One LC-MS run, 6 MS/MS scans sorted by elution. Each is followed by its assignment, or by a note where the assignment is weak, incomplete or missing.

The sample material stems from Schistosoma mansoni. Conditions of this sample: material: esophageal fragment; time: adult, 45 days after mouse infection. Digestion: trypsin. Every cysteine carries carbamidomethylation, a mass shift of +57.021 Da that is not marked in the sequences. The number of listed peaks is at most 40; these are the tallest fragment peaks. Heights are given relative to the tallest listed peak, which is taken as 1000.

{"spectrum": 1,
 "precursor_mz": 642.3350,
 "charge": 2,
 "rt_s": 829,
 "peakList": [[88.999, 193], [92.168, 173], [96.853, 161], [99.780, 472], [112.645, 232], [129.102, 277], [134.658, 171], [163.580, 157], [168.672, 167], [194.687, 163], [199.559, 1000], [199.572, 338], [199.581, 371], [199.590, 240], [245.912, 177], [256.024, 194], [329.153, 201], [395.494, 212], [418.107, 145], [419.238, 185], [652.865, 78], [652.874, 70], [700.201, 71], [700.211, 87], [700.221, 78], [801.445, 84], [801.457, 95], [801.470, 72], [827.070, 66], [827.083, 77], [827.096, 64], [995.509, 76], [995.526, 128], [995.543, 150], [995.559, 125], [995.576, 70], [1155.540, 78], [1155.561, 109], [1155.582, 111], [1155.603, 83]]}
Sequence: KCGHTSNVRPK
Probability: 90%
Next best: none
Modified residues: only the fixed ones
Matched intensity: 9%
Source protein: Ubiquitin-ribosomal protein eL40 fusion protein (C4QL66)
Order taken from the database: G3-H4, T5-K11
Matched peaks:
y1-H2O+: 129.102
y7+: 801.457
y9+: 995.543
y10+: 1155.561

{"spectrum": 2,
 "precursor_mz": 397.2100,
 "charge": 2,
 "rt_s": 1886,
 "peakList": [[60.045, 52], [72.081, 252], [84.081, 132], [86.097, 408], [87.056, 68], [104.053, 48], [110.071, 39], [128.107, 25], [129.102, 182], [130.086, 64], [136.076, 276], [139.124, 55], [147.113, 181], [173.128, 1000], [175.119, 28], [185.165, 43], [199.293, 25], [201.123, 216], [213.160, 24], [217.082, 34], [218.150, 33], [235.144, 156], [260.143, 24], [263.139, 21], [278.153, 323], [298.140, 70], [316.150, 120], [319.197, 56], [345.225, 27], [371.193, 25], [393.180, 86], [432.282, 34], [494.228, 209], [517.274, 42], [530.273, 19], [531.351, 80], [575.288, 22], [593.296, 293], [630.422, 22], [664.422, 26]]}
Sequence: SLVTDMK
Probability: 99%
Next best: none
Modified residues: none
Matched intensity: 78%
Order taken from the database: S1-L2
Matched peaks:
a1+: 60.045
Imm-V: 72.081
Imm-K-NH3: 84.081
Imm-L/I: 86.097
Imm-M: 104.053
y1-H2O+: 129.102
y1-NH3+: 130.086
y1+: 147.113
a2+: 173.128
int. LV-CO: 185.165
b2+: 201.123
int. LV: 213.160
int. TD: 217.082
y2-H2O+: 260.143
y2+: 278.153
int. VTD-H2O: 298.140
int. VTD: 316.150
y3+: 393.180
y4+: 494.228
y5-H2O+: 575.288
y5+: 593.296
Further peaks fit a co-eluting peptide: YVVLTAK (2+), giving y2+ 218.150, b2+ 263.139, y3+ 319.197, y4+ 432.282, y5+ 531.351, y6+ 630.422

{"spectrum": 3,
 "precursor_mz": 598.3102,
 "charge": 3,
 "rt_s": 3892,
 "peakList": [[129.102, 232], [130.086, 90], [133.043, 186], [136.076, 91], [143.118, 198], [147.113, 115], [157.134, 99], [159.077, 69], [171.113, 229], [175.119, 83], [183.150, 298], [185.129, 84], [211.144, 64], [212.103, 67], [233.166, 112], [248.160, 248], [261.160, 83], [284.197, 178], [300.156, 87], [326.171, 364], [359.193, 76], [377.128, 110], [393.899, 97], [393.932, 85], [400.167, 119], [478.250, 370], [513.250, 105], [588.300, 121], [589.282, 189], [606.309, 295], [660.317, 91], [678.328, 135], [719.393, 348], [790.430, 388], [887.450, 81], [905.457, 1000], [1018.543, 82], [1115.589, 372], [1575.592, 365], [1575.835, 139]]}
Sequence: VAIFSCPLDALQTETK
Probability: 99%
Next best: none
Modified residues: only the fixed ones
Matched intensity: 82%
Source protein: T-complex protein 1 subunit theta (G4VPS5)
Order taken from the database: V1-A2, F4-C6, T13-E14
Matched peaks:
y1-H2O+: 129.102
y1-NH3+: 130.086
Imm-C(cam): 133.043
a2+: 143.118
y1+: 147.113
int. AI-CO: 157.134
b2+: 171.113
int. PL-CO: 183.150
int. AI: 185.129
int. PL: 211.144
int. IF-CO: 233.166
y2+: 248.160
int. IF: 261.160
b3+: 284.197
int. LDA: 300.156
int. PLD: 326.171
y3-H2O+: 359.193
y4+: 478.250
y5-H2O+: 588.300
y5-NH3+: 589.282
y5+: 606.309
b6-H2O+: 660.317
b6+: 678.328
y6+: 719.393
y7+: 790.430
y8-H2O+: 887.450
y8+: 905.457
y9+: 1018.543
y10+: 1115.589

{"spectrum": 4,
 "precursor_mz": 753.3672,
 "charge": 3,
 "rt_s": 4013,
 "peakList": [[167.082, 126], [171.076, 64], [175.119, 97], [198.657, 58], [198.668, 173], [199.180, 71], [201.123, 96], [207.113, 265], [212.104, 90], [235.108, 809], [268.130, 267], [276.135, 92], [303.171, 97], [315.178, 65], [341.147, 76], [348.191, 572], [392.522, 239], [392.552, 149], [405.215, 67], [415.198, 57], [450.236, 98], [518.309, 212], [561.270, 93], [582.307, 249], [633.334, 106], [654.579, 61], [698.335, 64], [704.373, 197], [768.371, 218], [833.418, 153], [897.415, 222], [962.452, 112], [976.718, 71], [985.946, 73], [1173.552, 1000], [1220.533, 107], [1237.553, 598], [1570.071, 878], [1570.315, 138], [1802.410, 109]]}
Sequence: YAIIPSTFQPNEEADFM(+15.99)LR
Probability: 90%
Next best: none
Modified residues: oxidation on M17
Matched intensity: 60%
Order taken from the database: Y1-A2, I4-Q9, P10-E12, A14-D15, F16-L18
Matched peaks:
y1+: 175.119
a2+: 207.113
b2+: 235.108
int. PNE: 341.147
b3+: 348.191
y4-CH4SO+: 518.309
int. PSTFQ: 561.270
y4+: 582.307
y5-CH4SO+: 633.334
y6-CH4SO+: 704.373
y6+: 768.371
y7-CH4SO+: 833.418
y7+: 897.415
y10-CH4SO+: 1173.552
y10-NH3+: 1220.533
y10+: 1237.553

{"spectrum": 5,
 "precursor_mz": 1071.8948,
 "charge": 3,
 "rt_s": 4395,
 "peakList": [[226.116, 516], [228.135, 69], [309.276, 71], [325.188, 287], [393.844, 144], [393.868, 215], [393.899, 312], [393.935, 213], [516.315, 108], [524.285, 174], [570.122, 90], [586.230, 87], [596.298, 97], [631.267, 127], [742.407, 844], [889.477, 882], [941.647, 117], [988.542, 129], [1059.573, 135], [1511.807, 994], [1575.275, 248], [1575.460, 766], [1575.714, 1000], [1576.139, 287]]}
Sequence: QESSLVGSDGGVLSSTVVPQVQAVFPEGALQK
Probability: 60%
Next best: anything else (confidence 40%)
Matched peaks:
int. VPQ: 325.188
y5+: 516.315
int. PQVQA: 524.285
int. PEGALQ: 596.298
y7+: 742.407
y8+: 889.477
y9+: 988.542
y10+: 1059.573
y14+: 1511.807

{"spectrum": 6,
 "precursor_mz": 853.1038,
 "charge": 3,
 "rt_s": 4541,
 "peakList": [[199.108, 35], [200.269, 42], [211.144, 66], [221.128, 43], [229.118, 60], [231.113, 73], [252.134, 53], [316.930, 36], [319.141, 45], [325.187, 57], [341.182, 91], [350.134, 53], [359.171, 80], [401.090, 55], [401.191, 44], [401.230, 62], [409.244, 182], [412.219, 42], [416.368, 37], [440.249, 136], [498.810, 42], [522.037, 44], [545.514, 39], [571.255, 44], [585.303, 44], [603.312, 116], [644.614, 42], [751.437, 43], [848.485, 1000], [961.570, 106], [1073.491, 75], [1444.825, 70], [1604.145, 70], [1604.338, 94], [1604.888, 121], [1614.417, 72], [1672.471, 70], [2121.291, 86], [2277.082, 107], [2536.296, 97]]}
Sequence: FTQPINSFDLDNGFLPTAAVYVK
Probability: 60%
Next best: anything else (confidence 40%)
Matched peaks:
int. PT: 199.108
int. PI: 211.144
a2+: 221.128
int. DL: 229.118
b2-H2O+: 231.113
int. NGF: 319.141
int. PIN: 325.187
int. PTAA: 341.182
int. SFD: 350.134
b3-H2O+: 359.171
y3+: 409.244
int. PINS: 412.219
int. TQPI: 440.249
int. PTAAVY: 603.312
y7+: 751.437
y8+: 848.485
y9+: 961.570